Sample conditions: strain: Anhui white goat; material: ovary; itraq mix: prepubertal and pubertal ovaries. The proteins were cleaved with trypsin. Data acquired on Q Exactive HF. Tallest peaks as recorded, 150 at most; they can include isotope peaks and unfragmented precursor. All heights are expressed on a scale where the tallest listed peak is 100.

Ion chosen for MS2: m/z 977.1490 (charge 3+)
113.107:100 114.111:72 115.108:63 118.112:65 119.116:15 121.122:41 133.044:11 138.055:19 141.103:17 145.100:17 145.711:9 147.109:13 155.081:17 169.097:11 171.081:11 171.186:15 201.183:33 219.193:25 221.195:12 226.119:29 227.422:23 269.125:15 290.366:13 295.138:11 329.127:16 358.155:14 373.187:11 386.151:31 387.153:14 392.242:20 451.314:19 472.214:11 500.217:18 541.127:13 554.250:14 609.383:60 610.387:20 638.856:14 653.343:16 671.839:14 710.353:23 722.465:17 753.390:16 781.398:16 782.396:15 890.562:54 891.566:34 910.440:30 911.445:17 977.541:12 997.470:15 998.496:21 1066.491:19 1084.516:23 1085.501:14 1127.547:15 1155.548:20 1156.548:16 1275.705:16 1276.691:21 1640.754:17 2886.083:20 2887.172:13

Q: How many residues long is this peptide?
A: The peptide has 27 residues.

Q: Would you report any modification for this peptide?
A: Yes, as follows: an iTRAQ 8-plex tag on the N-terminus, carbamidomethylation on C21 and an iTRAQ 8-plex tag on K27.

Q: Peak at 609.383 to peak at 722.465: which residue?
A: For a gap of 113.082, the match is leucine or isoleucine (L/I), with residue mass 113.084.

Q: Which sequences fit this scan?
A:
#1 [iTRAQ8plex]-SSSSGAESSAPGGGSGSPGAC[Carbamidomethyl]PALGTK[iTRAQ8plex]	very strong

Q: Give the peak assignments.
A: 113.11 (reporter ion), 114.11 (reporter ion), 118.11 (reporter ion), 115.11 (reporter ion), 609.38 (y3), 890.56 (y6), 121.12 (reporter ion), 891.57 (y6 isotope), 386.15 (PGAC[Carbamidomethyl] internal), 910.44 (b7), 226.12 (APG internal), 710.35 (b5), 1084.52 (b9), 610.39 (y3 isotope), 392.24 (b1), 1155.55 (b10), 1066.49 (b9-H2O), 451.31 (y1), 722.47 (y4), 911.45 (b7 isotope), 329.13 (AC[Carbamidomethyl]P internal), 1275.71 (y10), 1156.55 (b10 isotope), 781.40 (b6), 653.34 (b4), 997.47 (b8), 119.12 (reporter ion), 1127.55 (a10), 269.13 (PGGG internal), 782.40 (b6 isotope), 387.15 (PGAC[Carbamidomethyl] internal isotope), 133.04 (immonium C(cam))

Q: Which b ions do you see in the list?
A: b1, b4, b5, b6, b7, b8, b9 and b10.

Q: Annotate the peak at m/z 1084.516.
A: The peak at m/z 1084.516 is assigned to b9, which represents the first 9 residues (SSSSGAESS), charge 1+.

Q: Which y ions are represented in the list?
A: y1, y3, y4, y6 and y10.

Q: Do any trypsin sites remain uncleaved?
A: Count: 0.